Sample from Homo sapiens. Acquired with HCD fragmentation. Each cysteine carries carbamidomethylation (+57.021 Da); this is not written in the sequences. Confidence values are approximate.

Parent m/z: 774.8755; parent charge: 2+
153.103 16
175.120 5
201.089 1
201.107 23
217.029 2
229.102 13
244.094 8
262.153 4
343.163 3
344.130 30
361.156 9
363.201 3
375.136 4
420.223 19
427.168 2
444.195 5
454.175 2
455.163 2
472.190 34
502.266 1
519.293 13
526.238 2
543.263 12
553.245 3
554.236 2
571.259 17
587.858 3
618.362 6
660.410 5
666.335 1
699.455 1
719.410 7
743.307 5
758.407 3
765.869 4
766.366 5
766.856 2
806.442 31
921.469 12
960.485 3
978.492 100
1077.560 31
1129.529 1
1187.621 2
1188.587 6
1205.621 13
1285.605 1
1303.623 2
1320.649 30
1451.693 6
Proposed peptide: PMDQVGDSTVVGTSR
Confidence in the match: 0.99
Modifications: none | Chemical formula: C62H105N19O25S | Mass error: +7.4 ppm | Explained intensity: 90% | Backbone bonds with an ion: 14 of 14 | Source protein: Ribonuclease 3 (DROSHA, Q9NRR4) | Location: 426-440 | Species: Homo sapiens | Observed mass: 1547.736 Da
Fragment matches: 175.12 -> y1, 262.15 -> y2, 363.20 -> y3, 420.22 -> y4, 519.29 -> y5, 618.36 -> y6, 719.41 -> y7, 806.44 -> y8, 921.47 -> y9, 978.49 -> y10, 1077.56 -> y11, 1205.62 -> y12, 1320.65 -> y13, 1451.69 -> y14, 229.10 -> b2, 344.13 -> b3, 472.19 -> b4, 571.26 -> b5, 743.31 -> b7, 1129.53 -> b11, 502.27 -> y5-NH3, 960.49 -> y10-H2O, 1188.59 -> y12-NH3, 1303.62 -> y13-NH3, 454.18 -> b4-H2O, 455.16 -> b4-NH3, 553.25 -> b5-H2O, 554.24 -> b5-NH3, 201.11 -> a2, 444.20 -> a4, 543.26 -> a5, 765.87 -> p-H2O^2+, 766.37 -> p-NH3^2+, 244.09 -> internal-DQ, 343.16 -> internal-DQV, 375.14 -> internal-MDQ